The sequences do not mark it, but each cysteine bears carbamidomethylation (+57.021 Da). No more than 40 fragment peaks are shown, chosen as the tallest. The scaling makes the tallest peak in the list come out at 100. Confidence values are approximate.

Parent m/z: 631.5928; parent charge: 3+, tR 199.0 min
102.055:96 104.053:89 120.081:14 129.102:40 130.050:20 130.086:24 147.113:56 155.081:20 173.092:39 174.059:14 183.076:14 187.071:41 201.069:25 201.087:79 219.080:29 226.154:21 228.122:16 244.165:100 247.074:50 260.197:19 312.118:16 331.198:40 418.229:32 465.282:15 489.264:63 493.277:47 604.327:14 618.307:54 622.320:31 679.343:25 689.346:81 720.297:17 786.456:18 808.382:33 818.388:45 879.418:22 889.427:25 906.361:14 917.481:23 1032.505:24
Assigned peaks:
- 147.113: y1 +K
- 244.165: y2 +P
- 331.198: y3 +S
- 418.229: y4 +S
- 489.264: y5 +A
- 618.307: y6 +E
- 689.346: y7 +A
- 818.388: y8 +E
- 889.427: y9 +A
- 129.102: y1-H2O
- 130.086: y1-NH3
- 226.154: y2-H2O
- 720.297: b7-H3PO4
- 906.361: b9-H3PO4
- 102.055: imm(E)
Suggested sequence: AS(ph)LGS(ph)LEGEAEAEASSPK 99%
Modifications: phosphorylation on S2 and phosphorylation on S5 | Chemical formula: C71H119N19O37P2 | Theoretical neutral mass: 1891.7490 Da | Intensity explained: 49% | Protein match: Neuroblast differentiation-associated protein AHNAK (AHNAK, Q09666) | Taxon: Homo sapiens | Observed mass: 1891.757 Da

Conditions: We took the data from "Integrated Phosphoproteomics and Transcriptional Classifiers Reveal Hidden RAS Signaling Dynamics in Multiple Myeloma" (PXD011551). The specimen is from Homo sapiens. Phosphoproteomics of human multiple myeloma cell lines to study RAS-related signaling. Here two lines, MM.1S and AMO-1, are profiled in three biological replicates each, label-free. The sample: health: multiple myeloma; strain: AMO-1; extract: phosphopeptide enrichment (Fe3+-IMAC). Cleavage enzyme: trypsin. Which instrument and fragmentation? Q Exactive Plus and HCD.